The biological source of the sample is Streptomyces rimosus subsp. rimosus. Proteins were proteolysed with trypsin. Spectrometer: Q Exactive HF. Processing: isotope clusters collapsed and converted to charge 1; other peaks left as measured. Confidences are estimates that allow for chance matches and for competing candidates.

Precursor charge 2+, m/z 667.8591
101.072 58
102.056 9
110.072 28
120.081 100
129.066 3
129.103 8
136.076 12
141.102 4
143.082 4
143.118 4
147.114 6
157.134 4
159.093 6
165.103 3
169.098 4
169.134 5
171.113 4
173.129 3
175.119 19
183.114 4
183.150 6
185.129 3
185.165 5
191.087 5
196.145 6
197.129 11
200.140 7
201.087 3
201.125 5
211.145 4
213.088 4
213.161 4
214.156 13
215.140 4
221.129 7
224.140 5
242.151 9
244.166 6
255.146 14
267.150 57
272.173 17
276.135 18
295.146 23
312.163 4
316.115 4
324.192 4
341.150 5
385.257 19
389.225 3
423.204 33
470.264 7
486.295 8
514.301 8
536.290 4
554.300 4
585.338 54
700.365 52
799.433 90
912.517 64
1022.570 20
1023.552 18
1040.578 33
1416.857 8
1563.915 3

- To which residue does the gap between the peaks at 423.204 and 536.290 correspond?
  With a residue mass of 113.084, leucine or isoleucine (L/I) matches the gap of 113.086.

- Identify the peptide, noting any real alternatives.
  FFQIVDAELPR (high, 99%)

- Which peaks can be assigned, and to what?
  101.072 immonium Q, 102.056 immonium E, 120.081 immonium F, 175.119 y1+, 183.150 int LP-CO, 185.165 int IV-CO, 201.087 int AE, 211.145 int LP, 213.161 int IV, 214.156 int QI-CO, 242.151 int QI, 255.146 y2-NH3+, 267.150 a2+, 272.173 y2+, 276.135 int FQ, 295.146 b2+, 316.115 int DAE, 385.257 y3+, 423.204 b3+, 514.301 y4+, 536.290 b4+, 585.338 y5+, 700.365 y6+, 799.433 y7+, 912.517 y8+, 1022.570 y9-H2O+, 1023.552 y9-NH3+, 1040.578 y9+

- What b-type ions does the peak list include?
  b2, b3 and b4.

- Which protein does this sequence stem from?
  Thermostable monoacylglycerol lipase (SRIMR7_30395, A0ABY3Z827), residues 171 to 181.

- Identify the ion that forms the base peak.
  Peak at m/z 120.081, assigned immonium F: the immonium ion of phenylalanine.